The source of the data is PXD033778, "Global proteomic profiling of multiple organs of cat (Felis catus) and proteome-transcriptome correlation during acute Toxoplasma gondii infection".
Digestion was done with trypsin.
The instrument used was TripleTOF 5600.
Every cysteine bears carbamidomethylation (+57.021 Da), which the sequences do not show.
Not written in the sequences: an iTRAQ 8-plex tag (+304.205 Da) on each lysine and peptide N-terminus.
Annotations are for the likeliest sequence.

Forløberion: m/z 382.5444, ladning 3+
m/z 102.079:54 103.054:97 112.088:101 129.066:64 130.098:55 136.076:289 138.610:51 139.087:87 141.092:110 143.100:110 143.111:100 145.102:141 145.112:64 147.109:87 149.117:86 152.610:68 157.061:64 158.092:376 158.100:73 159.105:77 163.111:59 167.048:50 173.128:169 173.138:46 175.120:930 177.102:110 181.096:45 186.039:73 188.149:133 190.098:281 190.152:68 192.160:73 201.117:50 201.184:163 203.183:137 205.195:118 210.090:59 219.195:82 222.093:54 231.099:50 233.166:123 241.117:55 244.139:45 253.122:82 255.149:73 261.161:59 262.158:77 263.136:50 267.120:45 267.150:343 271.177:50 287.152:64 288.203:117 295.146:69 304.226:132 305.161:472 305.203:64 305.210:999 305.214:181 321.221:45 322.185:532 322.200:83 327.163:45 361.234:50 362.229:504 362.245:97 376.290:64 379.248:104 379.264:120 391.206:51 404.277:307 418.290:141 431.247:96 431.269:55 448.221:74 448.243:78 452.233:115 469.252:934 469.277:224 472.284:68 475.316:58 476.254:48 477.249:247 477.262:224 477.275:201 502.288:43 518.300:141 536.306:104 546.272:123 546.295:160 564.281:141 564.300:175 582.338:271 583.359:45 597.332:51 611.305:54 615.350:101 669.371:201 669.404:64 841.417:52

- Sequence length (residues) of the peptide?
  7 residues in total.

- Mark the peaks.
  175.120 = y1 +R | 288.203 = y2 +I | 582.338 = y4 +FF | 669.371 = y5 +S | 362.229 = b1 +G | 477.262 = b2 +D | 564.300 = b3 +S | 158.092 = y1-NH3 | 271.177 = y2-NH3 | 546.272 = b3-H2O | 536.306 = a3 | 112.088 = immonium R-NH3 | 305.214 = cleaved tag

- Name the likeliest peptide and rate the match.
  GDSFFIR 95%

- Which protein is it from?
  Tight junction protein 2 (TJP2, A0ABI7ZKL8), residues 700 to 706.

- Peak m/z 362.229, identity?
  The annotation at m/z 362.229 is b1, which stands for the first residue (G), charge 1+.